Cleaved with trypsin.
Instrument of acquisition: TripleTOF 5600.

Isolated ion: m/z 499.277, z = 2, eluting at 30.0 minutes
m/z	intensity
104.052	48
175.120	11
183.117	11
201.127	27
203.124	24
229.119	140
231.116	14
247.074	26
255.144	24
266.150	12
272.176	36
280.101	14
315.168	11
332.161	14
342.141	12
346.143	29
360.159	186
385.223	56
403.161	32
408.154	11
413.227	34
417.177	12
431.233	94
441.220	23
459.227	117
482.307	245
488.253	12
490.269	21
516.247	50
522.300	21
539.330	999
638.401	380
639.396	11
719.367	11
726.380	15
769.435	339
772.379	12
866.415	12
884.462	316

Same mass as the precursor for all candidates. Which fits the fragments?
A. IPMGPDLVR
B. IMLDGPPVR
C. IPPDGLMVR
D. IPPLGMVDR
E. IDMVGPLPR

Choose E, IDMVGPLPR.

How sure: confident, 99%
Identified fragments: 104.052 immonium M; 175.120 y1; 201.127 a2; 203.124 internal MV-CO; 229.119 b2; 231.116 internal MV; 247.074 internal DM; 255.144 y2-NH3; 272.176 y2; 332.161 a3; 342.141 b3-H2O; 346.143 internal DMV; 360.159 b3; 385.223 y7 2+; 403.161 internal DMVG; 431.233 a4; 441.220 b4-H2O; 459.227 b4; 482.307 y4; 488.253 a5; 490.269 parent-H2O 2+; 516.247 b5; 522.300 y5-NH3; 539.330 y5; 638.401 y6; 639.396 y6 isotope; 726.380 b7; 769.435 y7; 884.462 y8